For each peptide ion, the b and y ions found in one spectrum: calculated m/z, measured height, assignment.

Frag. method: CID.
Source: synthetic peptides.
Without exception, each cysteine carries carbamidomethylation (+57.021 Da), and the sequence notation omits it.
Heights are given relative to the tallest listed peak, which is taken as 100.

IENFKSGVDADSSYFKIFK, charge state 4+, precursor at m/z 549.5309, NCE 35
* 875.4622, 1.0 b8
* 782.3881, 6.0 y14^2+
* 776.3937, 1.0 b7
* 757.3439, 1.0 b14^2+
* 738.8721, 5.0 y13^2+
* 719.3723, 3.0 b6
* 710.3614, 5.0 y12^2+
* 694.6775, 5.0 y18^3+
* 682.4286, 1.0 y5
* 660.8271, 22.0 y11^2+
* 651.6633, 100.0 y17^3+
* 634.6475, 1.0 b17^3+
* 632.3402, 1.0 b5
* 613.6490, 2.0 y16^3+
* 603.3137, 13.0 y10^2+
* 567.7951, 7.0 y9^2+
* 535.3602, 3.0 y4
* 531.2667, 15.0 b10^2+
* 521.9279, 5.0 y14^3+
* 510.2816, 4.0 y8^2+
* 495.7482, 2.0 b9^2+
* 492.9171, 1.0 y13^3+
* 473.9100, 3.0 y12^3+
* 440.8872, 3.0 y11^3+
* 438.2347, 7.0 b8^2+
* 316.6738, 1.0 b5^2+
* 243.1339, 10.0 b2

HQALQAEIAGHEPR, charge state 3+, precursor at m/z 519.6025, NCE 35
* 1019.5269, 4.0 b10
* 979.4955, 3.0 y9
* 962.5054, 3.0 b9
* 908.4584, 3.0 y8
* 891.4683, 8.0 b8
* 779.4158, 26.0 y7
* 778.3842, 37.0 b7
* 710.3706, 47.0 y13^2+
* 691.8442, 1.0 b13^2+
* 666.3318, 38.0 y6
* 649.3416, 11.0 b6
* 646.3413, 65.0 y12^2+
* 643.3178, 100.0 b12^2+
* 610.8228, 10.0 y11^2+
* 595.2947, 43.0 y5
* 578.3045, 20.0 b5
* 554.2807, 4.0 y10^2+
* 538.2732, 11.0 y4
* 510.2671, 3.0 b10^2+
* 490.2514, 5.0 y9^2+
* 481.7563, 4.0 b9^2+
* 454.7329, 2.0 y8^2+
* 450.2459, 6.0 b4
* 446.2378, 9.0 b8^2+
* 401.2143, 7.0 y3
* 389.6957, 23.0 b7^2+
* 337.1619, 2.0 b3
* 333.6695, 11.0 y6^2+
* 325.1745, 5.0 b6^2+
* 298.1510, 7.0 y5^2+
* 289.6559, 3.0 b5^2+
* 272.1717, 49.0 y2
* 269.6403, 7.0 y4^2+
* 266.1248, 9.0 b2
* 201.1108, 3.0 y3^2+
* 175.1190, 4.0 y1

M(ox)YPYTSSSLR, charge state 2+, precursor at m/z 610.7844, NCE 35
* 1073.5262, 1.0 y9
* 910.4629, 100.0 y8
* 846.3339, 1.0 b7
* 813.4101, 3.0 y7
* 672.2698, 2.0 b5
* 650.3468, 5.0 y6
* 571.2221, 2.0 b4
* 549.2991, 6.0 y5
* 537.2667, 1.0 y9^2+
* 462.2671, 2.0 y4
* 455.7351, 12.0 y8^2+
* 408.1588, 1.0 b3
* 375.2350, 1.0 y3
* 311.1060, 18.0 b2

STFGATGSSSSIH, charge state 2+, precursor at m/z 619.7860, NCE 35
* 1083.4952, 3.0 b12
* 1050.4851, 9.0 y11
* 903.4166, 31.0 y10
* 883.3792, 2.0 b10
* 846.3952, 15.0 y9
* 796.3472, 3.0 b9
* 775.3581, 68.0 y8
* 709.3151, 4.0 b8
* 674.3104, 64.0 y7
* 576.2700, 2.0 y12^2+
* 565.2617, 13.0 b6
* 530.2569, 21.0 y5
* 525.7462, 100.0 y11^2+
* 464.2140, 13.0 b5
* 443.2249, 11.0 y4
* 393.1768, 5.0 b4
* 356.1928, 7.0 y3
* 336.1554, 1.0 b3
* 269.1608, 1.0 y2
* 189.0870, 1.0 b2

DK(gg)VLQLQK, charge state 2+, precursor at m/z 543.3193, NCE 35
* 939.5258, 32.0 b7
* 811.4672, 17.0 b6
* 728.4665, 100.0 y6
* 698.3832, 18.0 b5
* 629.3981, 71.0 y5
* 570.3246, 22.0 b4
* 516.3140, 45.0 y4
* 485.8058, 90.0 y7^2+
* 470.2665, 1.0 b7^2+
* 457.2405, 48.0 b3
* 388.2554, 29.0 y3
* 358.1721, 28.0 b2
* 275.1714, 10.0 y2

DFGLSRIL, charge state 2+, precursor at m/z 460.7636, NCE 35
* 805.4930, 6.2 y7
* 789.4254, 32.0 b7
* 676.3413, 15.5 b6
* 658.4246, 99.0 y6
* 601.4032, 10.3 y5
* 520.2402, 7.2 b5
* 488.3191, 100.0 y4
* 433.2082, 93.8 b4
* 403.2502, 9.3 y7^2+
* 401.2871, 15.5 y3
* 395.2163, 12.4 b7^2+
* 338.6743, 8.2 b6^2+
* 329.7159, 5.2 y6^2+
* 320.1241, 26.8 b3
* 263.1026, 43.3 b2
* 245.1860, 8.2 y2
* 132.1019, 3.1 y1

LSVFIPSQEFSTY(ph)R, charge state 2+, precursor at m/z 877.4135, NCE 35
* 1454.6351, 2.0 y11
* 1307.5668, 7.0 y10
* 1235.6306, 1.0 b11
* 1194.4827, 100.0 y9
* 1148.5986, 2.0 b10
* 1097.4299, 3.0 y8
* 1001.5302, 1.0 b9
* 820.8715, 3.0 y13^2+
* 777.3554, 7.0 y12^2+
* 753.2968, 3.0 y5
* 727.8212, 7.0 y11^2+
* 657.3970, 1.0 b6
* 654.2870, 4.0 y10^2+
* 606.2283, 3.0 y4
* 597.7450, 7.0 y9^2+
* 560.3442, 10.0 b5
* 519.1963, 1.0 y3
* 447.2602, 7.0 b4
* 418.1486, 1.0 y2

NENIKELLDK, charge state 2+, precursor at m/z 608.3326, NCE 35
* 1069.5524, 8.0 b9
* 972.5724, 14.0 y8
* 954.5255, 7.0 b8
* 858.5295, 8.0 y7
* 841.4414, 4.0 b7
* 745.4454, 20.0 y6
* 728.3574, 5.0 b6
* 617.3505, 7.0 y5
* 599.3148, 100.0 b5
* 551.3112, 13.0 y9^2+
* 535.2798, 2.0 b9^2+
* 488.3079, 10.0 y4
* 486.7899, 22.0 y8^2+
* 471.2198, 8.0 b4
* 429.7684, 1.0 y7^2+
* 375.2238, 5.0 y3
* 358.1357, 9.0 b3
* 262.1397, 8.0 y2
* 244.0928, 10.0 b2

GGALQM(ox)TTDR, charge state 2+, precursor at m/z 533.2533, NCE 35
* 891.3876, 8.3 b9
* 880.4193, 12.5 y7
* 776.3607, 8.3 b8
* 767.3352, 100.0 y6
* 675.3130, 8.3 b7
* 639.2767, 70.8 y5
* 574.2654, 12.5 b6
* 504.7426, 25.0 y9^2+
* 492.2412, 58.3 y4
* 476.2318, 33.3 y8^2+
* 440.7133, 70.8 y7^2+
* 427.2299, 25.0 b5
* 391.1936, 20.8 y3
* 384.1713, 12.5 y6^2+
* 299.1714, 25.0 b4
* 290.1459, 12.5 y2
* 186.0873, 12.5 b3
* 175.1190, 16.7 y1

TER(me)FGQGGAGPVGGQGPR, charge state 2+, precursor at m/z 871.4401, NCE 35
* 1470.7084, 2.0 b16
* 1413.6870, 10.0 b15
* 1341.6658, 18.0 y15
* 1285.6284, 4.0 b14
* 1228.6069, 4.0 b13
* 1194.5974, 18.0 y14
* 1171.5854, 15.0 b12
* 1137.5759, 4.0 y13
* 1072.5171, 2.0 b11
* 1009.5174, 17.0 y12
* 975.4643, 6.0 b10
* 952.4959, 6.0 y11
* 918.4428, 3.0 b9
* 895.4744, 7.0 y10
* 847.4057, 6.0 b8
* 824.4373, 18.0 y9
* 820.9162, 4.0 y17^2+
* 790.3842, 4.0 b7
* 767.4158, 6.0 y8
* 756.3950, 100.0 y16^2+
* 735.8578, 1.0 b16^2+
* 733.3628, 4.0 b6
* 707.3471, 2.0 b15^2+
* 671.3365, 3.0 y15^2+
* 670.3631, 1.0 y7
* 597.8024, 1.0 y14^2+
* 586.2964, 2.0 b12^2+
* 571.2947, 11.0 y6
* 569.2916, 4.0 y13^2+
* 548.2827, 2.0 b4
* 536.7621, 3.0 b11^2+
* 514.2732, 2.0 y5
* 459.7250, 1.0 b9^2+
* 457.2518, 2.0 y4
* 401.2143, 2.0 b3
* 329.1932, 3.0 y3

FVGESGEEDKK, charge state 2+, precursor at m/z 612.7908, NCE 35
* 1078.4688, 4.0 b10
* 1077.5059, 3.0 y10
* 978.4374, 100.0 y9
* 950.3738, 22.0 b9
* 921.4160, 5.0 y8
* 835.3469, 3.0 b8
* 792.3734, 35.0 y7
* 706.3043, 6.0 b7
* 705.3414, 16.0 y6
* 648.3199, 3.0 y5
* 577.2617, 6.0 b6
* 539.7380, 4.0 b10^2+
* 539.2566, 19.0 y10^2+
* 520.2402, 8.0 b5
* 519.2773, 6.0 y4
* 489.7224, 51.0 y9^2+
* 433.2082, 7.0 b4
* 396.6903, 4.0 y7^2+
* 390.2347, 6.0 y3
* 304.1656, 3.0 b3
* 275.2078, 20.0 y2
* 247.1441, 18.0 b2